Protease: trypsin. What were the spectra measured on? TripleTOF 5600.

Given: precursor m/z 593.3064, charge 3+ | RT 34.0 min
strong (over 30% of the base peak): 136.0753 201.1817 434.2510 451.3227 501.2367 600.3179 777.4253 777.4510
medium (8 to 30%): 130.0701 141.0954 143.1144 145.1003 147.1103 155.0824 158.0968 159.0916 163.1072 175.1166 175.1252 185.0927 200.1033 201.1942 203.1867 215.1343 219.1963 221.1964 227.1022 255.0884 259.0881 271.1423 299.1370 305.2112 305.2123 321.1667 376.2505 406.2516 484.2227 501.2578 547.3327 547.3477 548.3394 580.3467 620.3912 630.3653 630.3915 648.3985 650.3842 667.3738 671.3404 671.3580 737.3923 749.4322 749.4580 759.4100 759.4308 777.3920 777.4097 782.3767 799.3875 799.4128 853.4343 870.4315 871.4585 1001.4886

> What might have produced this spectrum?
(+304.21)-ELTEMAQAVYYR [almost certain]

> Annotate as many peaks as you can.
136.0753  immonium Y
175.1166  y1
305.2112  whole tag
406.2516  a1
434.2510  b1
484.2227  y3-NH3
501.2367  y3
547.3327  b2
600.3179  y4
620.3912  a3
630.3653  b3-H2O
648.3985  b3
671.3580  y5
749.4322  a4
759.4100  b4-H2O
777.4253  b4
782.3767  y6-NH3
799.4128  y6
853.4343  y7-NH3
870.4315  y7
1001.4886  y8

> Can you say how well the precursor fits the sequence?
The m/z calculates to 593.3081, so the error is -2.8 ppm.

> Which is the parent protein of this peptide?
non-specific serine/threonine protein kinase (Ahy_B04g069240, A0A444ZC10), residues 267 to 278; it is shared, with other genes numbering 1.